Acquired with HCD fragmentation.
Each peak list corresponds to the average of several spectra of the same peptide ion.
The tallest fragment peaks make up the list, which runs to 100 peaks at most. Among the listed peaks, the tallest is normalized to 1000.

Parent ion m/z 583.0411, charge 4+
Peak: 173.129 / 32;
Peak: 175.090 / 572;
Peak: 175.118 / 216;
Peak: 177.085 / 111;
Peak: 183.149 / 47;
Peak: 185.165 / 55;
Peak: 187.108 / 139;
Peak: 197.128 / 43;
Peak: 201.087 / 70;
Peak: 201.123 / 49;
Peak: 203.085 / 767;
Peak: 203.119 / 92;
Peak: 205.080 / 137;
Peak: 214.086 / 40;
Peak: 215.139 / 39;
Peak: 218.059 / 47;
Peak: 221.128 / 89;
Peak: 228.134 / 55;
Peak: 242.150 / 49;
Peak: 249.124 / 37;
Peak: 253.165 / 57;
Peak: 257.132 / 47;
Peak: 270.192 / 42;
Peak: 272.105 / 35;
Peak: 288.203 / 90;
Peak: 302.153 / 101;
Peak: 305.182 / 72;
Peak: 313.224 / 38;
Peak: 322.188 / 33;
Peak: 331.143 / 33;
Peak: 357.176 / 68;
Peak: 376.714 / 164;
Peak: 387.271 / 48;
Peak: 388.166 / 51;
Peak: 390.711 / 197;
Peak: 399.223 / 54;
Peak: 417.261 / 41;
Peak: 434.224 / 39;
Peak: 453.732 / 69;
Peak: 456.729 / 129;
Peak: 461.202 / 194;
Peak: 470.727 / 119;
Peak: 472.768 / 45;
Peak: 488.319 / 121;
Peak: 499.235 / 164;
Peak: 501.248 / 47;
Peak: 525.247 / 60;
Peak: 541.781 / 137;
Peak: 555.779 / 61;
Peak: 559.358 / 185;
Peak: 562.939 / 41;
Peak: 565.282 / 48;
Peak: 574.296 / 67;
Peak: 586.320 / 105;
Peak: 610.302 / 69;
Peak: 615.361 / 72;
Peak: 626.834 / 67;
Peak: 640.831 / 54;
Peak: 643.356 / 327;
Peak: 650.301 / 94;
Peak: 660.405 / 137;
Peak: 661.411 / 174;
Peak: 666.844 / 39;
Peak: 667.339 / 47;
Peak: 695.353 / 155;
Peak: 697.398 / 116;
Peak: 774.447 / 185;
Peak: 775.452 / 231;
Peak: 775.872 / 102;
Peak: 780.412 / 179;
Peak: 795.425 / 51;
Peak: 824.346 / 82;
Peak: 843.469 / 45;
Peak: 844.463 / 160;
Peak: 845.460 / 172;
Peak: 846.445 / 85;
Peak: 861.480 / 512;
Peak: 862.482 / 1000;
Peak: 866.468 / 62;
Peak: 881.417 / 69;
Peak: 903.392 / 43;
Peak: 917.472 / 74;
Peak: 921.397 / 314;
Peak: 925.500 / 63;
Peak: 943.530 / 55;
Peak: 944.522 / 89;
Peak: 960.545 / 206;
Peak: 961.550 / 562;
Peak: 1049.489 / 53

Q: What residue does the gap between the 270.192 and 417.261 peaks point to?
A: Here the gap is 147.069, a match for phenylalanine (F) with its residue mass of 147.068.

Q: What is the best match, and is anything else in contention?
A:
1. IRFPEHC[Carbamidomethyl]GIGIKPC[Propionamide]SEEGTK (0.99)

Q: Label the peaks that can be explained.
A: 305.182 (y3); 434.224 (y4); 650.301 (y6); 824.346 (y7); 921.397 (y8); 461.202 (y8(2+)); 1049.489 (y9); 525.247 (y9(2+)); 610.302 (y11(2+)); 666.844 (y12(2+)); 695.353 (y13(2+)); 562.939 (y15(3+)); 270.192 (b2); 417.261 (b3); 643.356 (b5); 780.412 (b6); 390.711 (b6(2+)); 470.727 (b7(2+)); 499.235 (b8(2+)); 555.779 (b9(2+)); 640.831 (b11(2+)); 903.392 (y8-H2O); 253.165 (b2-NH3); 615.361 (a5); 228.134 (int. GIG); 331.143 (int. C[Carbamidomethyl]GI); 388.166 (int. C[Carbamidomethyl]GIG); 667.339 (y12(2+) M+1)

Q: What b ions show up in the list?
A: b2, b3, b5, b6, b7, b8, b9 and b11.

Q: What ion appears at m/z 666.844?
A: You are looking at y12(2+) at m/z 666.844, which corresponds to the last 12 residues (IGIKPCSEEGTK), charge 2+.